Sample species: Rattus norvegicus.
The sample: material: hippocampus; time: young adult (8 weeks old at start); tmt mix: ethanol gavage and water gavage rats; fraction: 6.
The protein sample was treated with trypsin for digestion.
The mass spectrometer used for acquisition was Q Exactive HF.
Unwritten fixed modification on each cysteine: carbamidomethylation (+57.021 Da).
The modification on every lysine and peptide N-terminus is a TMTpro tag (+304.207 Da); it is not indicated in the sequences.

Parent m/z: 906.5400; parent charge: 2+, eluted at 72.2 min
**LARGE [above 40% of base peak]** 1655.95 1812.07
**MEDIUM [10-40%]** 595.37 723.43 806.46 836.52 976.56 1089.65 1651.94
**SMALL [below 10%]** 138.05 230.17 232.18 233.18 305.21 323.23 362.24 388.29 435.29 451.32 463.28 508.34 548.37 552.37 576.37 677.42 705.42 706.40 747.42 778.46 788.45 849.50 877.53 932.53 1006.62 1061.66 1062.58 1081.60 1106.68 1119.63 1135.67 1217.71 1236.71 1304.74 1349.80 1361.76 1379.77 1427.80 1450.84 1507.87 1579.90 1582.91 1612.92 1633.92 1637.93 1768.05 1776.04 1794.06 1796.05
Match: GTITEVALQSGK [99%]
Share of listed intensity explained: 70%
Bond coverage: 10 of 11
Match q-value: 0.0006
Protein match: COX15 homolog, cytochrome c oxidase assembly protein (Yeast), isoform CRA_a (Cox15, A6JHD6)
Protein's organism: Rattus norvegicus
Precursor neutral mass: 1811.065 Da
Termini: one end was not made by the enzyme
Stretches of unproven order: V6-A7
Explained peaks:
ion	m/z
precursor+	1812.07
b7+	976.56
b5+	806.46
y3+	595.37
b8+	1089.65
y5+	836.52
y4+	723.43
b9+	1217.71
b3+	576.37
y2+	508.34
b2+	463.28
y7+	1006.62
y9+	1236.71
b4+	677.42
y1+	451.32
cleaved tag	305.21
y8+	1135.67
b1+	362.24
y4-NH3+	706.40
b10+	1304.74
b5-H2O+	788.45
a5+	778.46
a3+	548.37
y10+	1349.80
y11+	1450.84
a2+	435.29
b11+	1361.76
a8+	1061.66
y4-H2O+	705.42